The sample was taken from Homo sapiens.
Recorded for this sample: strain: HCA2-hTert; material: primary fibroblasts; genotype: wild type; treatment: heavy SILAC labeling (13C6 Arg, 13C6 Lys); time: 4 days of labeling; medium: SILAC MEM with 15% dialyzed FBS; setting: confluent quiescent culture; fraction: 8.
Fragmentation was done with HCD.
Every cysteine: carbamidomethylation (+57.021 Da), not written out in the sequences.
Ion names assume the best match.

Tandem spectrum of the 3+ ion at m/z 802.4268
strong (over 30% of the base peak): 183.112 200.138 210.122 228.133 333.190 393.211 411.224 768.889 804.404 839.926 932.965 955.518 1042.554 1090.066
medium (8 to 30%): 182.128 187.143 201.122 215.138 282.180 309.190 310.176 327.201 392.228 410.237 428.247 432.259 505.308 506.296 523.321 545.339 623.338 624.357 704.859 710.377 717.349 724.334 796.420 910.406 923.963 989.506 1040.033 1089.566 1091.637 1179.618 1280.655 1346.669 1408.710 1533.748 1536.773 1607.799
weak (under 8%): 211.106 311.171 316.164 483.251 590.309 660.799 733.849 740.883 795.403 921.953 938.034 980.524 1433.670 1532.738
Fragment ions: {"y2": 333.190, "y3": 432.259, "y4": 545.339, "y8": 955.518, "y9": 1042.554, "y10": 1179.618, "y10++": 590.309, "y11": 1280.655, "y13": 1408.710, "y13++": 704.859, "y15": 1536.773, "y15++": 768.889, "y16": 1607.799, "y16++": 804.404, "y17++": 839.926, "y18++": 932.965, "y19++": 989.506, "y20++": 1040.033, "y21++": 1089.566, "b2": 228.133, "b3": 327.201, "b4": 428.247, "y2-NH3": 316.164, "y16-H2O++": 795.403, "y18-H2O++": 923.963, "b2-H2O": 210.122, "b2-NH3": 211.106, "b3-H2O": 309.190, "b3-NH3": 310.176, "b4-H2O": 410.237, "b4-NH3": 411.224, "b5-H2O": 523.321, "b6-NH3": 710.377, "b14-NH3": 1346.669, "b19-H2O++": 921.953, "a2": 200.138, "prec-H2O+++": 796.420, "internal VT-H2O": 183.112, "internal TI-CO": 187.143, "internal VT": 201.122, "internal TI": 215.138, "internal PPTDLV": 623.338, "y21++ isotope": 1090.066}
First choice: QVVTIWAAGAGATHSPPTDLVWK [0.99]
PTMs: none | Monoisotopic mass: 2404.2539 Da | Precursor mass error: +1.9 ppm | Taxon: Homo sapiens | Residues whose order the peaks leave open: Q1-V2, G9-A10, G11-A12, P16-D19, W22-K23